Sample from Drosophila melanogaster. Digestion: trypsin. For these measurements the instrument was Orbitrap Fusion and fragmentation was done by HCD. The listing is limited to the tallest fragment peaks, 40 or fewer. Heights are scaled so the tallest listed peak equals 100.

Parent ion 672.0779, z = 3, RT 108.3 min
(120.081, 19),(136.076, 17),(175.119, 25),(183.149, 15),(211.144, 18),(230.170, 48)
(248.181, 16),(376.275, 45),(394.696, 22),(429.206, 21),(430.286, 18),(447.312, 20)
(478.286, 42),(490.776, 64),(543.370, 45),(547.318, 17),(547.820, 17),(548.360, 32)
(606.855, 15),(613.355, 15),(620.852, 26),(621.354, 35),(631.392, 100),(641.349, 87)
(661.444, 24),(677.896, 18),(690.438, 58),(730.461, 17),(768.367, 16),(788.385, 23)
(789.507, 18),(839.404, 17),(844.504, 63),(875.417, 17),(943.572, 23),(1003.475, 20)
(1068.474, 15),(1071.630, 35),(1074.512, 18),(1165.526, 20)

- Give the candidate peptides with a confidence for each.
  [+229.1629]-DK[+229.1629]YDLFLLTAK[+229.1629]
Confidence in the match: 0.99

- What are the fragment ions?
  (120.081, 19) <immonium F>,(136.076, 17) <immonium Y>,(175.119, 25) <unassigned>,(183.149, 15) <unassigned>,(211.144, 18) <unassigned>,(230.170, 48) <intact tag>
(248.181, 16) <unassigned>,(376.275, 45) <y1>,(394.696, 22) <unassigned>,(429.206, 21) <unassigned>,(430.286, 18) <y2-NH3>,(447.312, 20) <y2>
(478.286, 42) <unassigned>,(490.776, 64) <b4(2+)>,(543.370, 45) <unassigned>,(547.318, 17) <b5(2+)>,(547.820, 17) <b5(2+) isotope>,(548.360, 32) <y3>
(606.855, 15) <unassigned>,(613.355, 15) <unassigned>,(620.852, 26) <b6(2+)>,(621.354, 35) <b6(2+) isotope>,(631.392, 100) <unassigned>,(641.349, 87) <unassigned>
(661.444, 24) <y4>,(677.896, 18) <unassigned>,(690.438, 58) <unassigned>,(730.461, 17) <unassigned>,(768.367, 16) <unassigned>,(788.385, 23) <unassigned>
(789.507, 18) <unassigned>,(839.404, 17) <unassigned>,(844.504, 63) <unassigned>,(875.417, 17) <unassigned>,(943.572, 23) <unassigned>,(1003.475, 20) <unassigned>
(1068.474, 15) <unassigned>,(1071.630, 35) <unassigned>,(1074.512, 18) <unassigned>,(1165.526, 20) <unassigned>

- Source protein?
  Ubiquitin-conjugating enzyme E2-22 kDa (Ubc4, P52486), residues 136 to 146 (shared; other genes: 1).

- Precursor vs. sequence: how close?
  Expected m/z 672.0779; deviation 0.0 ppm.

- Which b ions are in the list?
  b4, b5 and b6.

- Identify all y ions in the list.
  y1, y2, y3 and y4.